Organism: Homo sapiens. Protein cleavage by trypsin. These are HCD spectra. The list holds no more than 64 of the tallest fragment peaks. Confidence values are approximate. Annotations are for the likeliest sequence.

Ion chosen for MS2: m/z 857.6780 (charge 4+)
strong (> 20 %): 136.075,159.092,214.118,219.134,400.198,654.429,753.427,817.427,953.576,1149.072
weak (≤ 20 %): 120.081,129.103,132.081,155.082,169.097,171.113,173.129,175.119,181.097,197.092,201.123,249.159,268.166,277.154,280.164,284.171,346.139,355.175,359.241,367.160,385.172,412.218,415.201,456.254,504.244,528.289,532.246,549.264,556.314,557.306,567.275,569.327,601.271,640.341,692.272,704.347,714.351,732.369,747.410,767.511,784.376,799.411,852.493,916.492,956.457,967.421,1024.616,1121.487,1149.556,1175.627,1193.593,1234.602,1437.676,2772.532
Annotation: y2 = 284.171, y4 = 456.254, y5 = 557.306, y6 = 704.347, y7 = 817.427, y8 = 916.492, y10 = 1193.593, y12 = 1437.676, y20(2+) = 1149.072, b2 = 214.118, b3 = 400.198, b7 = 784.376, y1-18 = 129.103, y6-64 = 640.341, y7-64 = 753.427, y7-18 = 799.411, y8-64 = 852.493, b2-17 = 197.092, int(PG) = 155.082, int(SL-28) = 173.129, int(SL) = 201.123, int(LY-28) = 249.159, int(LY) = 277.154, int(PGTE) = 385.172, int(PTTGVL) = 569.327, Imm-F = 120.081, Imm-Y = 136.075, Imm-W = 159.092
Call: VNWPGTEFSLPTTGVLYKEDNYVIM(+15.99)TTAHK
Conf.: highly likely, 90%
Other possibilities: none close
PTMs: oxidation on M25
Calculated monoisotopic mass: 3426.6806 Da
Precursor error: +0.7 ppm
Cleavages seen: 12 of 29
Protein's organism: Homo sapiens
Observed mass: 3426.683 Da